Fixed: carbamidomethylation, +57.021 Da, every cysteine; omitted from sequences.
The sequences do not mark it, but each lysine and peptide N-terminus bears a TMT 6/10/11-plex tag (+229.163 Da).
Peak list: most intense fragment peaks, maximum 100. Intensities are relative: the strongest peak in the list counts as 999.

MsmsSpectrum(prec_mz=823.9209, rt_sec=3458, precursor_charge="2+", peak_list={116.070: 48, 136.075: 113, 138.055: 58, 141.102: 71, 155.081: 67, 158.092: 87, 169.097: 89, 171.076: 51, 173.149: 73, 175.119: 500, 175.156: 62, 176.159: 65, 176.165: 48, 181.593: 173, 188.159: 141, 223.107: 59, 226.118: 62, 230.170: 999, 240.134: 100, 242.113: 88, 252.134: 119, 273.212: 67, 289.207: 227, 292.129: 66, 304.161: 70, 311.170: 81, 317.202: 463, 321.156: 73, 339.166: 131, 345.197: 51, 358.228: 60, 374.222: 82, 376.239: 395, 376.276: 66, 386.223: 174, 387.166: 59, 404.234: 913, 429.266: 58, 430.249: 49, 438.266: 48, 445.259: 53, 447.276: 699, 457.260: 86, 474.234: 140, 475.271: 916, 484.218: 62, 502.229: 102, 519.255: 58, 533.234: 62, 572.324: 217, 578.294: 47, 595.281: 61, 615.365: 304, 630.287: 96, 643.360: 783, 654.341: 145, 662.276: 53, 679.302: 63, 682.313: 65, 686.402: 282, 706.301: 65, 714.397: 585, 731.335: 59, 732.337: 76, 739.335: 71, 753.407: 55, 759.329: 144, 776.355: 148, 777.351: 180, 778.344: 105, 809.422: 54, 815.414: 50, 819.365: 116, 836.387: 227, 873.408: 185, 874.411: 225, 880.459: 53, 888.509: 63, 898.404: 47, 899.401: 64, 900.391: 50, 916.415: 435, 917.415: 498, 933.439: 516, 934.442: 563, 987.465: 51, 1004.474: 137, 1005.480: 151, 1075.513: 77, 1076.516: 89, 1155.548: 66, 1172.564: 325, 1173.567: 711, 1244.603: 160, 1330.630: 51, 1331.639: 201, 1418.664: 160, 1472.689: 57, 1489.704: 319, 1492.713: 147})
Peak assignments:
y1: 175.119
y2: 304.161
y4: 595.281
y5: 682.313
y6: 739.335
y7: 836.387
y8: 933.439
y9: 1004.474
y10: 1075.513
y11: 1172.564
y13: 1330.630
b1: 317.202
b2: 404.234
b3: 475.271
b4: 572.324
b5: 643.360
b6: 714.397
y1-17: 158.092
y7-17: 819.365
y8-17: 916.415
y11-17: 1155.548
b2-18: 386.223
b3-18: 457.260
a1: 289.207
a2: 376.239
a3: 447.276
a5: 615.365
a6: 686.402
int AP-28: 141.102
int PG: 155.081
int AP: 169.097
int APA: 240.134
int PGS: 242.113
int PPG: 252.134
int YQ: 292.129
int APAA: 311.170
int PPGS: 339.166
int PPGSY: 502.229
int PGSYQ: 533.234
int PPGSYQ: 630.287
int PGSYQE: 662.276
imm(Y): 136.075
tag ion: 230.170
y8-17 13C: 917.415
y8 13C: 934.442
y9 13C: 1005.480
y10 13C: 1076.516
Best match: SSAPAAPPGSYQER
Confidence in the match: firm, 99%
Molecular formula: C68[13C]4H112N19[15N]O24
Monoisotopic mass: 1645.8263 Da
Mass error: +0.6 ppm
Matched intensity: 69%
Bonds covered: 12 of 13
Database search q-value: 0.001
Neutral mass: 1645.827 Da
Cleavage: one end was not made by the enzyme
Residues the ladder does not order: Y11-Q12

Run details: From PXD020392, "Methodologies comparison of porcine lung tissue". The sample was prepared from Sus scrofa domesticus. The sample: material: lung tissue; tmt mix: control and hydrogen sulfide inhalation lung samples; fraction: fraction 4. Protein digestion was performed with trypsin. Recorded with HCD fragmentation (instrument: Orbitrap Fusion Lumos).